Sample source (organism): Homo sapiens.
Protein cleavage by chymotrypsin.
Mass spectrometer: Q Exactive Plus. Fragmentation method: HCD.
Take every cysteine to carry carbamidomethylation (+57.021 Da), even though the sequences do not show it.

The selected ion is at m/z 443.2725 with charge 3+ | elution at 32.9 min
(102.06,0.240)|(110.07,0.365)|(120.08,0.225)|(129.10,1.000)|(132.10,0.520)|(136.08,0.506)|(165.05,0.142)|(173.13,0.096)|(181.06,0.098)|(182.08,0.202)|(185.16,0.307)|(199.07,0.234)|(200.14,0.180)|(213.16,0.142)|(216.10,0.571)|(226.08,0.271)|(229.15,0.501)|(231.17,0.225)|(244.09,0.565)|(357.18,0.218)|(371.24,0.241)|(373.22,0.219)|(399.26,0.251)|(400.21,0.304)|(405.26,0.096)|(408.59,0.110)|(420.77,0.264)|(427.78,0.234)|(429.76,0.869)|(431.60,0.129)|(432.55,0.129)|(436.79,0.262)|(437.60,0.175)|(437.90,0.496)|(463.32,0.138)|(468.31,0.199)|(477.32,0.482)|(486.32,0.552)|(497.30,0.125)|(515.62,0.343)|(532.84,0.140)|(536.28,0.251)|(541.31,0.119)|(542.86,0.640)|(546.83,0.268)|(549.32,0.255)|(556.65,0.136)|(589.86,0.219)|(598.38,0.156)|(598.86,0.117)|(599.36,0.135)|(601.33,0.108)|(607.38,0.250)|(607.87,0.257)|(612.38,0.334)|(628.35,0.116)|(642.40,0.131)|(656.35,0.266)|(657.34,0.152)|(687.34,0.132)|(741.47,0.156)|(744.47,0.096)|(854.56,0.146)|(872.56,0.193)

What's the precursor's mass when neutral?
The value is 1326.796 Da, the product of (m/z − 1.00728) and 3.

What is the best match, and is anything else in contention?
NELVKSRAAKVI
Confidence: 99%

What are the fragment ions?
102.06 is imm E | 132.10 is y1 | 213.16 is y2-H2O | 216.10 is a2 | 226.08 is b2-H2O | 231.17 is y2 | 244.09 is b2 | 357.18 is b3 | 405.26 is y11+++ | 427.78 is y8-H2O++ | 436.79 is y8++ | 437.60 is precursor-NH3+++ | 477.32 is y9-H2O++ | 486.32 is y9++ | 542.86 is y10++ | 549.32 is b10++ | 589.86 is b11-H2O++ | 598.38 is y11-H2O++ | 598.86 is b11++ | 599.36 is b11++ isotope | 607.38 is y11++ | 744.47 is y7 | 854.56 is y8-H2O | 872.56 is y8